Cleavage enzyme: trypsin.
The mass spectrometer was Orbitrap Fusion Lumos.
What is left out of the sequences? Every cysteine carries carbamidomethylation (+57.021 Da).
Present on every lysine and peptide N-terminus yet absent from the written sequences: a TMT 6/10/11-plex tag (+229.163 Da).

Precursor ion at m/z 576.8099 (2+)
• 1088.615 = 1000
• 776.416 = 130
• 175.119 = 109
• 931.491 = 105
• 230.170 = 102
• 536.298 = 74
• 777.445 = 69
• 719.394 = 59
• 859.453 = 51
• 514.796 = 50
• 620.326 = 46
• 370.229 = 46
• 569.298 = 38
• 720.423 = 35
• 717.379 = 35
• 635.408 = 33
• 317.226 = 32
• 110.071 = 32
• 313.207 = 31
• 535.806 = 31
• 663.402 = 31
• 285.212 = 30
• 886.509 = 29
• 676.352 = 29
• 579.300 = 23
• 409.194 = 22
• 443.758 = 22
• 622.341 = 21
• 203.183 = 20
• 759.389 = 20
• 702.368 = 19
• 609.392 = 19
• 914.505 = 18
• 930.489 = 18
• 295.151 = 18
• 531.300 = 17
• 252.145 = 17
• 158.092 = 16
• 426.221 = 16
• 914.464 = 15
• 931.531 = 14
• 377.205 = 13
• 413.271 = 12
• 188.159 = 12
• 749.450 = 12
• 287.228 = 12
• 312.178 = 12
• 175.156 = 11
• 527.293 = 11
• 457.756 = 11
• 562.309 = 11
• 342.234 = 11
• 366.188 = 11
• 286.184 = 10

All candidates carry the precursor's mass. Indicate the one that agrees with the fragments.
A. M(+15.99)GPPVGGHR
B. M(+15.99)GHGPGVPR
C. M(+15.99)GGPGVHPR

The answer is A, M(+15.99)GPPVGGHR.

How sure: 99%
Marked peaks: 175.119 [y1]; 312.178 [y2]; 426.221 [y4]; 622.341 [y6]; 719.394 [y7]; 776.416 [y8]; 377.205 [b1]; 158.092 [y1-NH3]; 295.151 [y2-NH3]; 409.194 [y4-NH3]; 702.368 [y7-NH3]; 759.389 [y8-NH3]; 370.229 [b2-CH4SO]; 663.402 [b5-CH4SO]; 720.423 [b6-CH4SO]; 777.445 [b7-CH4SO]; 914.505 [b8-CH4SO]; 110.071 [imm(H)]; 230.170 [intact tag]